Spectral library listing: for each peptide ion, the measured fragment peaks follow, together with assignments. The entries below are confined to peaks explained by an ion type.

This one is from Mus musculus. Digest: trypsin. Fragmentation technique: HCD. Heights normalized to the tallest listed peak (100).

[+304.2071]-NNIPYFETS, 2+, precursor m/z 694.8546
120.081	28	F immonium
136.076	3	Y immonium
189.087	7	y2-H2O
203.103	1	ET-CO internal
207.098	13	y2
213.087	4	ET-H2O internal
231.098	2	ET internal
233.128	19	PY-CO internal
249.123	5	FE-CO internal
261.123	23	PY internal
277.118	12	FE internal
283.144	2	YF-CO internal
305.214	1	whole tag
311.139	2	YF internal
318.130	3	y3-H2O
360.155	2	FET-H2O internal
378.166	4	FET internal
408.192	12	PYF internal
419.258	6	b1
440.182	2	YFE internal
465.198	4	y4-H2O
505.306	5	a2
533.301	56	b2
537.235	14	PYFE internal
618.390	32	a3
629.358	2	b3-NH3
638.282	3	PYFET internal
646.384	100	b3
725.314	3	y6-H2O
743.325	6	y6
743.438	3	b4
878.506	7	a5
889.474	3	b5-NH3
906.501	32	b5
1025.574	4	a6
1053.569	8	b6
1182.612	7	b7
Confidence in the match: 0.99

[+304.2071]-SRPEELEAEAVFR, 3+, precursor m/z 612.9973
120.081	68	F immonium
158.092	26	y1-NH3
175.119	100	y1
199.107	13	PE-CO internal
201.087	16	EA internal
227.102	14	PE internal
243.134	11	EL internal
274.677	29	b2^2
305.160	32	y2-NH3
322.187	14	y2
356.145	13	PEE internal
387.725	18	b4^2
421.254	9	y3
443.732	7	b5-NH3^2
452.246	29	b5^2
492.292	54	y4
531.321	21	b2-NH3
573.309	30	b7^2
606.992	9	prec-H2O^3
607.326	14	prec-NH3^3
608.829	21	b8^2
621.333	11	y5
673.347	68	b9^2
692.372	50	y6
708.868	94	b10^2
757.416	11	b4-NH3
758.403	48	b11^2
803.404	14	y7-H2O
821.415	34	y7
886.458	24	b5-NH3
934.498	38	y8
1063.542	19	y9
1192.585	7	y10
1289.639	57	y11
Confidence in the match: 0.99

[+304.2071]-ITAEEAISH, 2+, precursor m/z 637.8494
156.077	99	y1
201.087	2	AE internal
201.123	1	IS internal
225.098	31	y2-H2O
241.082	1	EE-H2O internal
243.109	85	y2
259.092	4	EE internal
305.214	3	whole tag
330.130	1	AEE internal
338.182	1	y3-H2O
356.193	7	y3
390.303	4	a1
418.299	17	b1
427.230	6	y4
519.346	9	b2
538.261	1	y5-H2O
556.272	3	y5
590.384	15	b3
628.844	9	prec-H2O^2
691.434	1	a4
719.426	27	b4
820.475	3	a5
848.468	46	b5
857.400	4	y8
891.510	4	a6
901.495	3	b6-H2O
919.505	100	b6
1004.595	7	a7
1014.582	1	b7-H2O
1032.589	51	b7
1091.627	2	a8
1101.613	11	b8-H2O
1119.624	32	b8
Confidence in the match: 0.98